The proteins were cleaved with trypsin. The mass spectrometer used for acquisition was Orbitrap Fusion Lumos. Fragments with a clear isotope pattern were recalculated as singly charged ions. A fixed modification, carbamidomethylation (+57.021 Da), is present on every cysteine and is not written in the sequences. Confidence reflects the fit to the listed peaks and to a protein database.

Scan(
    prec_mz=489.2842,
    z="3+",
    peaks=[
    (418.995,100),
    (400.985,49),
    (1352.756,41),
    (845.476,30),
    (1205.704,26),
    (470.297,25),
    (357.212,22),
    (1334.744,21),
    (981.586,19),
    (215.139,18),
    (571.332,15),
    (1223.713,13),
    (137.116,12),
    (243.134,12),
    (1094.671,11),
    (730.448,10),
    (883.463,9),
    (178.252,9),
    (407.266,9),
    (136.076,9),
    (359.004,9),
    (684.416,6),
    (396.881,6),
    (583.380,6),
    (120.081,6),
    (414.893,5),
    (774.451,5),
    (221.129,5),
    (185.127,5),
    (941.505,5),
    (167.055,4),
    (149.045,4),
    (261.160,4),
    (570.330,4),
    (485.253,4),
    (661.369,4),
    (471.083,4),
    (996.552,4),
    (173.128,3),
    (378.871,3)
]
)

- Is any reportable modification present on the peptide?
  Yes (a heavy SILAC label on K5 and a heavy SILAC label on R12).

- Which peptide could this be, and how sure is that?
  IEEIK(+8)DFLLTAR(+10) [very strong]

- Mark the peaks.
  120.081 is immonium F; 185.127 is y1+; 215.139 is a2+; 243.134 is b2+; 261.160 is internal FL; 357.212 is y3+; 470.297 is y4+; 583.380 is y5+; 730.448 is y6+; 845.476 is y7+; 883.463 is b7+; 981.586 is y8+; 996.552 is b8+; 1094.671 is y9+; 1205.704 is y10-H2O+; 1223.713 is y10+; 1334.744 is y11-H2O+; 1352.756 is y11+

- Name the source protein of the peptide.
  Large ribosomal subunit protein eL38 (RPL38, P63173), residues 5 to 16.